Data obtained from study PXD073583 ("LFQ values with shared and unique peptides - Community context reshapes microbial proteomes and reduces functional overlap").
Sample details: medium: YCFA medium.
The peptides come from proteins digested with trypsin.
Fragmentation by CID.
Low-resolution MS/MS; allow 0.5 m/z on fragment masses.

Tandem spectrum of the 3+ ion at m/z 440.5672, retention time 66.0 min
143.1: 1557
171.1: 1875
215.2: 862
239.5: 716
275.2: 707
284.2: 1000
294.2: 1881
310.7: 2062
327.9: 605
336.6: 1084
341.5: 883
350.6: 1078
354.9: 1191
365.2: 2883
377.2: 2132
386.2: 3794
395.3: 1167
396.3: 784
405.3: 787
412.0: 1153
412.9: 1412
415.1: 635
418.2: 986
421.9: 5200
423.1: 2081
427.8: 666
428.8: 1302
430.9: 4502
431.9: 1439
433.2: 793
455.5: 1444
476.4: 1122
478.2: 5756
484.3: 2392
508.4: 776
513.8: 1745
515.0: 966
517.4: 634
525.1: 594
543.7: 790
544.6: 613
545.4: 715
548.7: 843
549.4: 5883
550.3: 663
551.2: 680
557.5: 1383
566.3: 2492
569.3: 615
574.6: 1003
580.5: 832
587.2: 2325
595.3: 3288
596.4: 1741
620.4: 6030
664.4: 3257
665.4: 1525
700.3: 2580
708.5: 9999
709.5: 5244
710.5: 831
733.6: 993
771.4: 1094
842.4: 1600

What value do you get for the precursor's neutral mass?
1318.680 Da, where the mass equals 3 times (m/z − 1.00728).

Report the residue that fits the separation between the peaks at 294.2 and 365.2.
Gap: 71.0 | Match: alanine (A) | Residue mass: 71.0

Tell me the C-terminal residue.
It is lysine (K).

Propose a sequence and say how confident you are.
STEDGPLAALAFK 99%

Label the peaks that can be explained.
y2 = 294.2; y3 = 365.2; y5 = 549.4; y5++ = 275.2; y6 = 620.4; y6++ = 310.7; y7 = 733.6; y11++ = 566.3; b4 = 433.2; b6 = 587.2; b7 = 700.3; b7++ = 350.6; b8 = 771.4; b8++ = 386.2; b9 = 842.4; b9++ = 421.9; b11++ = 513.8; b2-H2O = 171.1; b4-H2O = 415.1; b6-H2O = 569.3; b8-H2O++ = 377.2; b9-H2O++ = 412.9; b10++ or y4 = 478.2; y5 M+1 = 550.3

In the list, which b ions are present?
b4, b6, b7, b8, b9 and b11.